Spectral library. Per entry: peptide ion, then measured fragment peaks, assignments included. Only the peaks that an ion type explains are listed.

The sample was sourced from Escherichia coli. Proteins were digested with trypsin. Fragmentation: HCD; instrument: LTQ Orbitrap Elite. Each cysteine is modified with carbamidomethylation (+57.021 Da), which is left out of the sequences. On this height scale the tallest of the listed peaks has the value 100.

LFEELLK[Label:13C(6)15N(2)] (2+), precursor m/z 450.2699
786.4495|100(y6)  639.3811|78(y5)  233.1652|67(a2)
120.0790|47(Imm-F)  406.1617|28(FEE internal)  372.1775|26(EEL internal)
268.2114|25(y2)  519.2461|22(b4)  510.3379|18(y4)
259.0927|17(EE internal)  381.2962|15(y3)  155.1272|13(y1)
621.3717|13(y5-H2O)  261.1602|11(b2)  277.1188|10(FE internal)
354.1670|8(EEL-H2O internal)  137.1166|7(y1-H2O)  491.2524|6(a4)
243.1347|5(EL internal)  632.3290|5(b5)  393.7274|5(y6 2+)
604.3345|4(a5)  249.1245|4(FE-CO internal)  485.2617|4(EELL internal)
492.3296|4(y4-H2O)  250.2013|3(y2-H2O)  356.2210|2(ELL internal)
241.0826|2(EE-H2O internal)  390.2066|2(b3)
How sure: almost certain

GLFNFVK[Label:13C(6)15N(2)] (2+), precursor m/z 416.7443
143.1183|100(a2)  262.1192|36(FN internal)  409.1891|33(FNF internal)
120.0809|30(Imm-F)  515.3057|16(y4)  155.1271|16(y1)
171.1135|13(b2)  254.1955|12(y2)  401.2592|11(y3)
234.1239|6(FN-CO internal)
How sure: almost certain